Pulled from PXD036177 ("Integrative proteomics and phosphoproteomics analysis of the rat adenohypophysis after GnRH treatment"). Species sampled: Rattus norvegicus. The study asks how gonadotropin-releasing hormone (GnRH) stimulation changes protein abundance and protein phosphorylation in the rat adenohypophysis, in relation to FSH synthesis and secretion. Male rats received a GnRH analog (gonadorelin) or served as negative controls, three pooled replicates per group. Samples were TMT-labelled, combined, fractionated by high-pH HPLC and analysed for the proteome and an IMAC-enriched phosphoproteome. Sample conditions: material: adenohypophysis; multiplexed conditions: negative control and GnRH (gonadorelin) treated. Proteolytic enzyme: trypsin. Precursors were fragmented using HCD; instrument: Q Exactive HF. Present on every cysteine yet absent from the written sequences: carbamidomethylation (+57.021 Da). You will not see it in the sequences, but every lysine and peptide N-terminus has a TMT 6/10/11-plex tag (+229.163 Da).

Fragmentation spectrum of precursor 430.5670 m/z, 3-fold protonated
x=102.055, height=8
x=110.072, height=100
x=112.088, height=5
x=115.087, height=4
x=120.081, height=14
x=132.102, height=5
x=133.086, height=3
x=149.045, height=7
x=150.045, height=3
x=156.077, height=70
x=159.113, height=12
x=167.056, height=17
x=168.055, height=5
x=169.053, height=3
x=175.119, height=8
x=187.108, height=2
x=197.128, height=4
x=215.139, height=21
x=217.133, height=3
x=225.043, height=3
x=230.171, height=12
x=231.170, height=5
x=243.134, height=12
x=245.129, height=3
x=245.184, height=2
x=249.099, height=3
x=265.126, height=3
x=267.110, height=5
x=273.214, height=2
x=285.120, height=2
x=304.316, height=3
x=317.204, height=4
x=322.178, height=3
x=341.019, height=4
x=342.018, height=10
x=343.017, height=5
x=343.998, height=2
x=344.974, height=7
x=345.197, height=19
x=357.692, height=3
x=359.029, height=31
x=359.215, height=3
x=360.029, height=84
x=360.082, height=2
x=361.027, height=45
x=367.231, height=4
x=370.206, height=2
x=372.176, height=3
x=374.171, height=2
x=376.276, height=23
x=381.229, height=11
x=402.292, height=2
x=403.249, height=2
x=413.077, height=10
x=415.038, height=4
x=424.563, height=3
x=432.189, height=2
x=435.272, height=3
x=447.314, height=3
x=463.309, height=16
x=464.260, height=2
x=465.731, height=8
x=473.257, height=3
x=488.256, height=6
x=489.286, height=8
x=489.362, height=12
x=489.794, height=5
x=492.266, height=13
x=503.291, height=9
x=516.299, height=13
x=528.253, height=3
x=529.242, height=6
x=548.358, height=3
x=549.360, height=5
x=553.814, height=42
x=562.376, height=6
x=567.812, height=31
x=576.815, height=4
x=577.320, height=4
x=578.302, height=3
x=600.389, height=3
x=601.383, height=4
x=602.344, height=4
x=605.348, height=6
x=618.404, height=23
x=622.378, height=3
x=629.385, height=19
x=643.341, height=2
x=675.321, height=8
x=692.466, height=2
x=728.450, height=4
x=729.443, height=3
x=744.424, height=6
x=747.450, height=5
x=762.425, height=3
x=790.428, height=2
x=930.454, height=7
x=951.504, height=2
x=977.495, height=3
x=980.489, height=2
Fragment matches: 110.072 imm H; 156.077 y1; 567.812 b7(2+); 345.197 b1; 120.081 imm F; 492.266 b2; 230.171 whole tag; 381.229 b4(2+); 503.291 b6(2+); 102.055 imm E; 529.242 y4; 605.348 b3; 744.424 b4-NH3; 267.110 y2-H2O; 112.088 imm R-NH3; 317.204 a1; 424.563 parent-H2O(3+); 265.126 y4(2+); 285.120 y2; 374.171 int. PFE; 432.189 y3
Interpretation: DFLRPFEH
Reliability: near certain
Theoretical neutral mass: 1288.6767 Da; Error: +1.9 ppm; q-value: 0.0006; Neutral mass: 1288.679 Da